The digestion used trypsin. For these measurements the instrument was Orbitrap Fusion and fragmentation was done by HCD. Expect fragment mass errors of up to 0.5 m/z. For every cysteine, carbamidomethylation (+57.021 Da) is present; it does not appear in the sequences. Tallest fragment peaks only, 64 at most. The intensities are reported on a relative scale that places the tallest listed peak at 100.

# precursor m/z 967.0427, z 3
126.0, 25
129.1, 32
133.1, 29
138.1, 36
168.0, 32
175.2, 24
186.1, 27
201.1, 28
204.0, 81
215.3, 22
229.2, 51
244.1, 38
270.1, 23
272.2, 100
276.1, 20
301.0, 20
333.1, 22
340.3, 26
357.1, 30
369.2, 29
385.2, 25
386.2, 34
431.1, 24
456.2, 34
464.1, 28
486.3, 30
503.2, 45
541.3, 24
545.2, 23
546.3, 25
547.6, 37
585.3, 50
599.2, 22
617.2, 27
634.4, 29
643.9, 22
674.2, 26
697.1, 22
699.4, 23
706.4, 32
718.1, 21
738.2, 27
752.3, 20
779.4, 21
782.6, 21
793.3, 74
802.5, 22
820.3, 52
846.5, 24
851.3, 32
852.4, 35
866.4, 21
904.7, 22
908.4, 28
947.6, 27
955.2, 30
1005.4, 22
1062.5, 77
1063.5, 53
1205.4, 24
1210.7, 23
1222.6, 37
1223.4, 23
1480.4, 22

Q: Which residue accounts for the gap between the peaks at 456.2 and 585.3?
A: Here the gap is 129.1, a match for glutamate (E) with its residue mass of 129.0.

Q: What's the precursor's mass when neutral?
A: Result 2898.106 Da; calc: (m/z − 1.00728) × 3.

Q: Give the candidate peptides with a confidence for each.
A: VEINEICDCGTEEQCGPDSCCNPR (confident, 99%)

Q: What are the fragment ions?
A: 175.2 is y1; 201.1 is a2; 229.2 is b2; 272.2 is y2; 369.2 is y3-NH3; 386.2 is y3; 456.2 is b4; 503.2 is y8^2; 546.3 is y4; 585.3 is b5; 706.4 is y5; 793.3 is y6; 846.5 is y14-H2O^2; 908.4 is y7; 1005.4 is y8; 1062.5 is y9; 1063.5 is y9+i; 1205.4 is y10-NH3; 1222.6 is y20^2 or y10

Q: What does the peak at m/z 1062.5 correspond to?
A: m/z 1062.5 represents y9, namely the last 9 residues (GPDSCCNPR), charge 1+.